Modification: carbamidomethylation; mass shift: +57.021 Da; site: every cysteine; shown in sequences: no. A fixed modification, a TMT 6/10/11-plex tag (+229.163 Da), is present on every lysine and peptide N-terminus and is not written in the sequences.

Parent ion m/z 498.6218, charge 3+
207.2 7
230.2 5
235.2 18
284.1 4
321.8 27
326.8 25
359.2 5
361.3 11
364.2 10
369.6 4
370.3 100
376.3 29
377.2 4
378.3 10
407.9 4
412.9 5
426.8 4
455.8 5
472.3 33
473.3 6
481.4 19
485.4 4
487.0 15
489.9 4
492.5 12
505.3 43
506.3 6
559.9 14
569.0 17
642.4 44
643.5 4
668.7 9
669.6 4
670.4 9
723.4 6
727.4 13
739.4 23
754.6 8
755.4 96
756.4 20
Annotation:
  370.3 y4²⁺
  755.4 b4
  642.4 y3
  505.3 y2
  472.3 b2
  376.3 y1
  321.8 y3²⁺
  739.4 y4
  756.4 b4 13C
  361.3 y4-H2O²⁺
  378.3 b4²⁺
  506.3 y2 13C
  473.3 b2 13C
  643.5 y3 13C
  426.8 b5²⁺
  377.2 y1 13C
Assignment: ELPWPHEK (confidence 99%)
Molecular formula: C65[13C]8H110N14[15N]2O17; Theoretical neutral mass: 1492.8444 Da; Explained intensity: 67%; Order not fixed by the main ion series: E1-L2, P3-W4

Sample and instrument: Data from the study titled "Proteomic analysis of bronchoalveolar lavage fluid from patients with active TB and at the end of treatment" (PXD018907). The sample analysed here came from Homo sapiens. Digestion enzyme: trypsin. Mass spectrometer Orbitrap Fusion Lumos, fragmentation CID. Fragment masses are of low resolution, good to about 0.5 m/z.